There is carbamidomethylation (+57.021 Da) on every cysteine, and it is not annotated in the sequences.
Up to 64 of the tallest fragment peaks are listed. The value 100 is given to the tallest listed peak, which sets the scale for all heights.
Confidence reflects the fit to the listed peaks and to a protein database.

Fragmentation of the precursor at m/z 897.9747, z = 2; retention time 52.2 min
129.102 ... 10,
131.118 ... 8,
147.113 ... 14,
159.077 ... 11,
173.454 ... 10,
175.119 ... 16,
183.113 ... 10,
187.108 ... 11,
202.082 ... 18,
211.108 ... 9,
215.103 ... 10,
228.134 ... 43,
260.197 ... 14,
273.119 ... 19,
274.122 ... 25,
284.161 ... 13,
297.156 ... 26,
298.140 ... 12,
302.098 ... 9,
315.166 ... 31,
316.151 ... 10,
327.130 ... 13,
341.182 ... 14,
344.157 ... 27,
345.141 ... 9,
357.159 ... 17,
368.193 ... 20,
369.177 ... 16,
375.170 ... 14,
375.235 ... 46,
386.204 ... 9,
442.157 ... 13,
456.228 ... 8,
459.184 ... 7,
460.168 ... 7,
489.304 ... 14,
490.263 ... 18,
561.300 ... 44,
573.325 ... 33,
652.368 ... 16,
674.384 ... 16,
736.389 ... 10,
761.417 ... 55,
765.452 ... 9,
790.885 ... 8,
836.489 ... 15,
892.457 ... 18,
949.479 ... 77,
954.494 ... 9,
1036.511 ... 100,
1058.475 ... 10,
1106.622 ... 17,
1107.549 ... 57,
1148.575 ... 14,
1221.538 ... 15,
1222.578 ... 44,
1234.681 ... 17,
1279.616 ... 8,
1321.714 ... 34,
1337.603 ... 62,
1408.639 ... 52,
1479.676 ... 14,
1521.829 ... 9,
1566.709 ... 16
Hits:
#1 ICTVSGAGNVALYTIQK (prob. 95%)
Formula: C78H131N21O25S
Calculated mass: 1793.9346 Da
Mass error: +0.2 ppm
Bonds covered: 10 of 16
Species: Sulfurospirillum multivorans
Stretches of unproven order: I1-C2, G6-A7, G8-V10, T14-Q16
Interpreted peaks:
129.102: y1-H2O
147.113: y1
274.122: b2
357.159: b3-H2O
375.170: b3
456.228: b4-H2O
489.304: y4
652.368: y5
761.417: y15 2+
765.452: y6
836.489: y7
1106.622: y10
1234.681: y12
1321.714: y13
1521.829: y15
Further peaks fit a co-eluting peptide: INSAADDASGMSIADSLR/2 at m/z 897.42, with y1 175.119, b2 228.134, b3 315.166, y3 375.235, b4 386.204, y4 490.263, y5 561.300, y6 674.384, y8 892.457, y9 949.479, y10 1036.511, y11 1107.549, y12 1222.578, y13 1337.603, y14 1408.639, y15 1479.676, y16 1566.709

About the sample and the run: Species in the dataset: Sulfurospirillum multivorans and Sulfurospirillum cavolei NBRC 109482. Sample conditions: material: cells; extract: crude extract, short SDS gel cleanup. Enzymatic digestion was performed using trypsin. Instrument used: Orbitrap Fusion. Fragmentation used: HCD.